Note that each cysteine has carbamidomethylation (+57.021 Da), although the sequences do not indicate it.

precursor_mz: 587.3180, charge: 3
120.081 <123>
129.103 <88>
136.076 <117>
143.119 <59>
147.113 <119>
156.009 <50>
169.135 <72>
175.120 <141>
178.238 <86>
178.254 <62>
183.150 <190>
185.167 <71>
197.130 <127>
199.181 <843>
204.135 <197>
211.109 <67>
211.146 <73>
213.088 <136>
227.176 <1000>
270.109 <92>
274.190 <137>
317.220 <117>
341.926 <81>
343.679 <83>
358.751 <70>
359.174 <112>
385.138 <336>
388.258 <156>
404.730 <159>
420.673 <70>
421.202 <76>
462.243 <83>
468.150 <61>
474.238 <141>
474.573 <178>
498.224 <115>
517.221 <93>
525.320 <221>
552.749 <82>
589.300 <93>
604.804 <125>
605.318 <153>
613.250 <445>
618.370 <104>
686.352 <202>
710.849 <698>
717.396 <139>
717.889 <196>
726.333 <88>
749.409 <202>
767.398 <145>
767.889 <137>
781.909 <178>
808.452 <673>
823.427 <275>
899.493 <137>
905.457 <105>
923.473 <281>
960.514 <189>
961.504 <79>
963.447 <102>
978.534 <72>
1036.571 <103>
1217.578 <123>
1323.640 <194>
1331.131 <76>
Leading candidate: ILLPN[Deamidated]GDIDPWHALGK
Match probability: 0.98
Modified residues: deamidation on N5 | Theoretical neutral mass: 1758.9305 Da | Explained intensity: 62% | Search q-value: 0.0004 | From protein: Putative serine protease K12H4.7 (K12H4.7, P34528) | Position in protein: 444-459 | Order taken from the database: G6-D7, P10-W11
Assignments:
  129.103 y1-H2O
  147.113 y1
  183.150 internal LP-CO
  199.181 a2
  204.135 y2
  211.146 internal LP
  213.088 internal PN[Deamidated]
  227.176 b2
  270.109 internal PN[Deamidated]G
  317.220 y3
  385.138 internal PN[Deamidated]GD
  388.258 y4
  404.730 y7++
  421.202 internal PWH
  462.243 y8++
  474.238 y13+++
  474.573 y13+++ 13C
  498.224 internal PN[Deamidated]GDI
  525.320 y5
  604.804 y11++
  613.250 internal PN[Deamidated]GDID
  710.849 y13++
  767.398 y14++
  808.452 y7
  905.457 y8-H2O
  923.473 y8
  1036.571 y9
  1323.640 y12

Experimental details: In terms of species, the sample is from Caenorhabditis elegans. Recorded for this sample: material: whole body; genotype: wild type; treatment: Pseudomonas lurida MYb11; time: 12 h post L4 (young adult); medium: peptone-free medium plates. The protein sample was treated with trypsin for digestion. Instrument used: Orbitrap Fusion Lumos. Fragmentation used: HCD.